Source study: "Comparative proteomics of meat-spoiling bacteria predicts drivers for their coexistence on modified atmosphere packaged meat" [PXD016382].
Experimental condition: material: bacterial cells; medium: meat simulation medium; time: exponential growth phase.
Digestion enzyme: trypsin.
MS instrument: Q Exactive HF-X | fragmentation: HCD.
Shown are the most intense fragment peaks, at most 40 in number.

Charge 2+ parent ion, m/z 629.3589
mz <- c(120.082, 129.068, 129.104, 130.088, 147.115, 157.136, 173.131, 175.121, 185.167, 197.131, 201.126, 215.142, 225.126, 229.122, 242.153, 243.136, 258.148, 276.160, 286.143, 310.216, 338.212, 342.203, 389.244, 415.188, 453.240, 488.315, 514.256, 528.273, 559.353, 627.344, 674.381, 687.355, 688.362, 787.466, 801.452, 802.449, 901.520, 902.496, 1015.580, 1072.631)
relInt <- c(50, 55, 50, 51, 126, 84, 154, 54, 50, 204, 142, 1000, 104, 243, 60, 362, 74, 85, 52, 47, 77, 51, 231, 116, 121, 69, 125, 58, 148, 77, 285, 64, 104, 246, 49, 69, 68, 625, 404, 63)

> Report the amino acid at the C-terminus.
That is lysine (K).

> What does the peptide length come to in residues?
Length: 11 residues.

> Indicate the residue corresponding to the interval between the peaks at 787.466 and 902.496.
A difference of 115.030 is observed; it matches aspartate (D), residue mass 115.027.

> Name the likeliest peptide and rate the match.
#1 EIIDLDAVLEK (prob. 99%)

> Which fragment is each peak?
* 147.115 = y1
* 276.160 = y2
* 389.244 = y3
* 488.315 = y4
* 559.353 = y5
* 674.381 = y6
* 787.466 = y7
* 902.496 = y8
* 1015.580 = y9
* 243.136 = b2
* 129.104 = y1-H2O
* 130.088 = y1-NH3
* 258.148 = y2-H2O
* 225.126 = b2-H2O
* 338.212 = b3-H2O
* 453.240 = b4-H2O
* 215.142 = a2
* 201.126 = internal ID-CO
* 229.122 = internal ID
* 286.143 = internal DAV
* 415.188 = internal DLDA

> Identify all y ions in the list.
y1, y2, y3, y4, y5, y6, y7, y8 and y9.

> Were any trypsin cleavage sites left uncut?
Zero.